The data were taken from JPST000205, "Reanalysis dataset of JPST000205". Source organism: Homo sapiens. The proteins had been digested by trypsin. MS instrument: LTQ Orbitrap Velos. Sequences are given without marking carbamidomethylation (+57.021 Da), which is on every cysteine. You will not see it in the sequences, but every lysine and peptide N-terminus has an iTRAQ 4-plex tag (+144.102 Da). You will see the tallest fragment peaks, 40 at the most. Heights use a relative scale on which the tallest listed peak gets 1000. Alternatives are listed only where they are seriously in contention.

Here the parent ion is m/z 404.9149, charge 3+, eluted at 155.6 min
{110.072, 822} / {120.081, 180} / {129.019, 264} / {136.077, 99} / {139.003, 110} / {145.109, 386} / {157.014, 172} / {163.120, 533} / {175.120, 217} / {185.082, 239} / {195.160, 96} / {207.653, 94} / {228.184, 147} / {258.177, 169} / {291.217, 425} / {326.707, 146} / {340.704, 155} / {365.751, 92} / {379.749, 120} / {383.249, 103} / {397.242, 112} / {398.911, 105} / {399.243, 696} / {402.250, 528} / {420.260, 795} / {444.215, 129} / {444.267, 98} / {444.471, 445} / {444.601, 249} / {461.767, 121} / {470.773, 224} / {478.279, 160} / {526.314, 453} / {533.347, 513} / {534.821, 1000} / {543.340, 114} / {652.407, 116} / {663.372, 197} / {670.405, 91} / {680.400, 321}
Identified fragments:
110.072,imm H
145.109,tag ion
207.653,b2++
291.217,y1
340.704,b4++
397.242,b5++
398.911,p-H2O+++
399.243,p-NH3+++
402.250,y2-H2O
420.260,y2
461.767,b6++
478.279,y6++
526.314,b3-NH3
533.347,y3
543.340,b3
652.407,a4
663.372,b4-NH3
670.405,y4
680.400,b4
Candidate: IREHLEK
Confidence: fair
Also possible: LREHIEK [speculative]
Measured neutral mass: 1211.723 Da